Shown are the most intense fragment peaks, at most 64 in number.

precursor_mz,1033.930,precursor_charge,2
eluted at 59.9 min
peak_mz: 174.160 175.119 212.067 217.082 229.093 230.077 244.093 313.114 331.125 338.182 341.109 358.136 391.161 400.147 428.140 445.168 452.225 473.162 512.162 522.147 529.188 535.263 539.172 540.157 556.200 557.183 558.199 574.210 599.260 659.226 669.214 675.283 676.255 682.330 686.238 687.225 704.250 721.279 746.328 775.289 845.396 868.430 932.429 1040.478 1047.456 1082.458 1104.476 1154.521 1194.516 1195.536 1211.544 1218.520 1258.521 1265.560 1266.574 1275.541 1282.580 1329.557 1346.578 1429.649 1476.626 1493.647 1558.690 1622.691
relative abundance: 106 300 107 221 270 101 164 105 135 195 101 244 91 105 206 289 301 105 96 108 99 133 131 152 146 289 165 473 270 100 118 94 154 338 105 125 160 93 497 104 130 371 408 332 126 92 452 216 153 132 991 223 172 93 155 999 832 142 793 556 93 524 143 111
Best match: TDNNEFAGNGDSVFM(+15.99)NYR 99%
Modified residues: oxidation on M15
Calculated monoisotopic mass: 2065.8436 Da
Share of listed intensity explained: 84%
Bonds covered: 16 of 17
Observed mass: 2065.845 Da
Order not shown by the fragments: T1-D2
Labelled peaks: 1275.541 [y11], 1211.544 [y11-CH4SO], 1282.580 [y12-CH4SO], 1346.578 [y12], 1429.649 [y13-CH4SO], 1493.647 [y13], 746.328 [y5], 574.210 [b5], 1104.476 [y9], 932.429 [y7], 868.430 [y7-CH4SO], 682.330 [y5-CH4SO], 1040.478 [y9-CH4SO], 452.225 [y3], 175.119 [y1], 557.183 [b5-NH3], 445.168 [b4], 229.093 [internal NN], 599.260 [y4], 358.136 [internal NNE], 1218.520 [y10], 217.082 [b2], 1154.521 [y10-CH4SO], 428.140 [b4-NH3], 338.182 [y2], 1258.521 [y11-NH3], 244.093 [internal NE], 704.250 [b6-NH3], 556.200 [b5-H2O], 1558.690 [y14-CH4SO], 1329.557 [y12-NH3], 331.125 [b3], 535.263 [y4-CH4SO], 845.396 [y6], 1047.456 [y8], 1622.691 [y14], 473.162 [internal DNNE], 313.114 [b3-H2O], 775.289 [b7-NH3], 230.077 [internal DN], 721.279 [b6], 1476.626 [y13-NH3], 391.161 [internal NEF]

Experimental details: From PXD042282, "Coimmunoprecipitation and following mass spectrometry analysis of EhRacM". The sample was prepared from Entamoeba histolytica HM-1:IMSS. Enzyme: trypsin. MS instrument: Orbitrap Fusion Lumos.